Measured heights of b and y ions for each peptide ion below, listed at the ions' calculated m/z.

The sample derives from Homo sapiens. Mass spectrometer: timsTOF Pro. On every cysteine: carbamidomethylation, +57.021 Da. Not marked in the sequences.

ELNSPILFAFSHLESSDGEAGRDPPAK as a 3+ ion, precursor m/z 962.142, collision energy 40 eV
- 357.177 [444] b(3)
- 412.255 [871] y(4)
- 444.209 [593] b(4)
- 643.802 [1000] y(13)++
- 683.383 [398] y(6)
- 767.430 [926] b(7)
- 833.395 [769] y(16)++
- 914.498 [454] b(8)
- 950.445 [991] y(18)++
- 985.964 [676] y(19)++
- 1059.498 [963] y(20)++
- 1116.040 [759] y(21)++
- 1132.604 [861] b(10)
- 1172.582 [454] y(22)++
- 1221.108 [935] y(23)++
- 1264.624 [629] y(24)++
- 1321.646 [398] y(25)++

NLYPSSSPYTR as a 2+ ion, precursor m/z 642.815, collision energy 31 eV
- 391.198 [844] b(3)
- 536.283 [305] y(4)
- 575.282 [571] b(5)
- 623.315 [325] y(5)
- 710.347 [377] y(6)
- 749.346 [617] b(7)
- 797.379 [468] y(7)
- 894.432 [1000] y(8)
- 1009.463 [403] b(9)
- 1057.495 [286] y(9)

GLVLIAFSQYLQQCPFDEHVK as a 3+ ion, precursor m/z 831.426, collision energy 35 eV
- 270.181 [387] b(3)
- 383.240 [254] y(3)
- 383.265 [1000] b(4)
- 496.349 [177] b(5)
- 512.283 [428] y(4)
- 567.386 [280] b(6)
- 627.310 [220] y(5)
- 700.835 [259] y(11)++
- 714.455 [208] b(7)
- 801.487 [151] b(8)
- 846.396 [177] y(13)++
- 871.431 [292] y(7)
- 889.912 [244] y(14)++
- 963.446 [156] y(15)++
- 998.965 [277] y(16)++
- 1031.462 [149] y(8)
- 1055.507 [208] y(17)++
- 1092.609 [187] b(10)
- 1112.049 [251] y(18)++
- 1159.520 [164] y(9)
- 1161.583 [197] y(19)++
- 1287.579 [120] y(10)